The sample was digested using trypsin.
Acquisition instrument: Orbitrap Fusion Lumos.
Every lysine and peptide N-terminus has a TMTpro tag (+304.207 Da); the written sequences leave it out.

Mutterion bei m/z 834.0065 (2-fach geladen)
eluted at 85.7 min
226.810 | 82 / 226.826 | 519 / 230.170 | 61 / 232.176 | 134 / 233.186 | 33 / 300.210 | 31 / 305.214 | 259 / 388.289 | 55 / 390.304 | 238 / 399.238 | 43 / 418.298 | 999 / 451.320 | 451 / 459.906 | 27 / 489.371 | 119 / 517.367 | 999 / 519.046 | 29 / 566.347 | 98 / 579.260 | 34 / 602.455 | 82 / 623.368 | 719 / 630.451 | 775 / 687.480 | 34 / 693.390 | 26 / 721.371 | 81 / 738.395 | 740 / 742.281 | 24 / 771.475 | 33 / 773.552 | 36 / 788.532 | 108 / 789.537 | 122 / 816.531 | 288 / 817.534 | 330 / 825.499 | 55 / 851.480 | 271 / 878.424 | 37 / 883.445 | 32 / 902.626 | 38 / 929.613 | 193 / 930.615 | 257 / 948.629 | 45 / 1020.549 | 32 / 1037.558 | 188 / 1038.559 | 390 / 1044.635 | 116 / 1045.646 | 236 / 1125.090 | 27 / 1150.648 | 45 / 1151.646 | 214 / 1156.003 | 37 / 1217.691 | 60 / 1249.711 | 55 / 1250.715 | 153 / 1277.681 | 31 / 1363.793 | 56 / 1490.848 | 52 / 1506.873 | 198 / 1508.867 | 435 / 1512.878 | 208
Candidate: LVIWIN[Deamidated]GDK [firm]
Mods: deamidation on N6 | Elemental formula: C66[13C]14H129N13[15N]4O20 | Backbone bonds with an ion: 8 of 8 | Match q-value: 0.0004 | Protein: Maltose/maltodextrin-binding periplasmic protein (malE, P0AEX9) | Protein's organism: Escherichia coli
Peak assignments:
305.214 tag ion
390.304 a1
399.238 int VIW
418.298 b1
451.320 y1
489.371 a2
517.367 b2
566.347 y2
602.455 a3
623.368 y3
630.451 b3
721.371 y4-NH3
738.395 y4
788.532 a4
816.531 b4
825.499 parent-NH3++
851.480 y5
929.613 b5
1037.558 y6
1044.635 b6
1150.648 y7
1249.711 y8